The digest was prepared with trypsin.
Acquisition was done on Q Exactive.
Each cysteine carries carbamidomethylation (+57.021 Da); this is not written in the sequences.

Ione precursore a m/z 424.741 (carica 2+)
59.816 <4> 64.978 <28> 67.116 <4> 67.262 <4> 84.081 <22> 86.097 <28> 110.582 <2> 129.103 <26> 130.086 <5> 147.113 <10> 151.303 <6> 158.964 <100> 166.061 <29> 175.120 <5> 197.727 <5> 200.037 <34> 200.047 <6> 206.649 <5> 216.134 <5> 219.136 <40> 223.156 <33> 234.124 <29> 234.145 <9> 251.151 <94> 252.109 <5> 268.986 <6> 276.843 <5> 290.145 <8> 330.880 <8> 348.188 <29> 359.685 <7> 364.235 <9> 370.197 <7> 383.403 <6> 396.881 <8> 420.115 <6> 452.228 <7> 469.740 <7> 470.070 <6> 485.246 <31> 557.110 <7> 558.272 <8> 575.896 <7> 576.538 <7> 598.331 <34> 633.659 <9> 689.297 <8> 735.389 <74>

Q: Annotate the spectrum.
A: Imm-K-NH3 (84.08), Imm-L/I (86.10), y1-H2O (129.10), y1-NH3 (130.09), y1 (147.11), y2-H2O (216.13), a2 (223.16), y4-H2O 2+ (234.12), y2 (234.15), b2 (251.15), int. HN (252.11), y3 (348.19), y6-NH3 2+ (359.69), b3 (364.24), int. LHNS (452.23), y4 (485.25), y5 (598.33), y6 (735.39)

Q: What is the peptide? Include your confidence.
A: LHLHNSK
How sure: confident, 99%
Alternative assignments: n/a

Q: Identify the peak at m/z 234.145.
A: m/z 234.145 is identified as y2, representing the last 2 residues (SK), charge 1+.

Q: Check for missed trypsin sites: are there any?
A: None were missed.

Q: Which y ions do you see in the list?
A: y1, y2, y3, y4, y5 and y6.

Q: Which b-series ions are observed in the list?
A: b2 and b3.